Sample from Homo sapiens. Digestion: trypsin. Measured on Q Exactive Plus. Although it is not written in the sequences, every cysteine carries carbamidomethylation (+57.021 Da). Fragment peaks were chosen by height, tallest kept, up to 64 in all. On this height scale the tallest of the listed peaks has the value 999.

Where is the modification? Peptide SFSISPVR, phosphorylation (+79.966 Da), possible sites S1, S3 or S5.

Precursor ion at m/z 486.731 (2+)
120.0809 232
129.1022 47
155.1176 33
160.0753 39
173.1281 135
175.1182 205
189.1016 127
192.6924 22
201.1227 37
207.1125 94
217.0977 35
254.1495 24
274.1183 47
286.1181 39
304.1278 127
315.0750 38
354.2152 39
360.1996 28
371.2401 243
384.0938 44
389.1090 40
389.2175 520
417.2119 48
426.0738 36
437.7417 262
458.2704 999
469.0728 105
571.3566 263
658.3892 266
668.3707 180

Modified at S1: S[+79.9663]FSISPVR. b2 at 315.0750 and y6 at 658.3892 can be explained by S1 but not by S3. For y4 at 458.2704, y5 at 571.3566 and y6 at 658.3892, S1 gives a match and placement on S5 gives none.

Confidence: high, 99%
Labelled peaks: y1 +R (175.12) | y3 +PV (371.24) | y4 +S (458.27) | y5 +I (571.36) | y6 +S (658.39) | b2 +S[+79.9663]F (315.08) | y3-NH3 (354.22) | b2-H3PO4 (217.10) | b3-H3PO4 (304.13) | b3-H2O (384.09) | b4-H3PO4 (417.21) | precursor-H3PO4^2 (437.74) | int(SI-CO) (173.13) | int(SI) (201.12) | immonium F (120.08)